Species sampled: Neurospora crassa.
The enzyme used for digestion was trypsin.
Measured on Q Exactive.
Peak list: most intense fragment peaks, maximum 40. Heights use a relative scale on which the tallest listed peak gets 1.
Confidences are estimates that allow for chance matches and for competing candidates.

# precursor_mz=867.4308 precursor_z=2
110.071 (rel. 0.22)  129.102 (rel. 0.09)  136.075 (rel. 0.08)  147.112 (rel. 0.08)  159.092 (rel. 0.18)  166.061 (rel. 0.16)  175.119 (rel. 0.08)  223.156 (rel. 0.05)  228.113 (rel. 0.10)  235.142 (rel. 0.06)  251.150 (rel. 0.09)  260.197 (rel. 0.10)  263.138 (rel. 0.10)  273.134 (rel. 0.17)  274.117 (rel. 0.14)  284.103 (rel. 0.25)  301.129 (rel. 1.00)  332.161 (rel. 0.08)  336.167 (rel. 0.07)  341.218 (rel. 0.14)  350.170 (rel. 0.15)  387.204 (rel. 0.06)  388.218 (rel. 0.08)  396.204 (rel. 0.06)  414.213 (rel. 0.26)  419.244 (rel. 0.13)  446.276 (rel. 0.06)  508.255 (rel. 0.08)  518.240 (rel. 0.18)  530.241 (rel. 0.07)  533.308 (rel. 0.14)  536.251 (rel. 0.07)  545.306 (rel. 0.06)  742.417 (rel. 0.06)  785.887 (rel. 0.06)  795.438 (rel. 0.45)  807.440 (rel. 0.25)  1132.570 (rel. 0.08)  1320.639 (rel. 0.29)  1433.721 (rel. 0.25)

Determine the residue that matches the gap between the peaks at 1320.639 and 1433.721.
The step is 113.082; leucine or isoleucine (L/I) has residue mass 113.084 and matches it.

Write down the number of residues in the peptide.
15 residues.

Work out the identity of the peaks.
147.112 y1+, 388.218 y4+, 742.417 y7+, 1132.570 y10+, 1320.639 y12+, 1433.721 y13+, 785.887 y14++, 301.129 b2+, 414.213 b3+, 129.102 y1-H2O+, 396.204 b3-H2O+, 273.134 a2+, 223.156 internal HL-CO, 251.150 internal HL, 110.071 imm(H), 136.075 imm(Y)

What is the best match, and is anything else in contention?
* YHLGMNFERPTPSGK - strong

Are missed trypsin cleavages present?
Count: 0.